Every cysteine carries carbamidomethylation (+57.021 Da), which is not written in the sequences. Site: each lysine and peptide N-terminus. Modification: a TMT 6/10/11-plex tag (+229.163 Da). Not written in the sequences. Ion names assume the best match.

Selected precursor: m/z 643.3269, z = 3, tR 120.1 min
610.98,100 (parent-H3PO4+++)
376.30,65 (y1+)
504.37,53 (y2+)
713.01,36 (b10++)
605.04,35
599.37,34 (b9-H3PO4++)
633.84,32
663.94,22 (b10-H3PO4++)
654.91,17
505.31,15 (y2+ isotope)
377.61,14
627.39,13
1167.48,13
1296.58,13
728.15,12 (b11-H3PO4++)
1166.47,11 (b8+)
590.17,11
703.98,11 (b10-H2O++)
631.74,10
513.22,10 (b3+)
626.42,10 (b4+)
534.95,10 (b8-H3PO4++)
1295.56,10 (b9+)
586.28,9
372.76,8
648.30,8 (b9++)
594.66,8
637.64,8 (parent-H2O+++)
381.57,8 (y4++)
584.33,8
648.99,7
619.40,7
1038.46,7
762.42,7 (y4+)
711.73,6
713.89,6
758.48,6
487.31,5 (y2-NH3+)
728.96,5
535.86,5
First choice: VAILT[+79.9663]DDEEEQK
Confidence: almost certain, 99%
Competing matches: n/a
Modified residues: phosphorylation on T5
Elemental formula: C74[13C]8H137N16[15N]2O32P
Theoretical neutral mass: 1926.9593 Da
Cleavages seen: 6 of 11
Protein match: Major facilitator superfamily domain-containing protein 6 (Mfsd6, Q8CBH5)
Location: 7-18
Taxon: Mus musculus
Order taken from the database: V1-I3, T5-E8

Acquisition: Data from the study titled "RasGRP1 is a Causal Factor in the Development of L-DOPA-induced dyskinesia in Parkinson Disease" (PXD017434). The analysed material came from Mus musculus. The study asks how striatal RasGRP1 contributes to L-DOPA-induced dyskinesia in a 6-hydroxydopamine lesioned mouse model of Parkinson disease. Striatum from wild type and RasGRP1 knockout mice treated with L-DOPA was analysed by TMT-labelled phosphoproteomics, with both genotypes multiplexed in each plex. Conditions of this sample: material: striatum; treatment: L-DOPA; extract: phosphopeptide enrichment (Fe-NTA). The protein sample was treated with trypsin for digestion. For these measurements the instrument was Orbitrap Fusion and fragmentation was done by CID. Expect fragment mass errors of up to 0.5 m/z.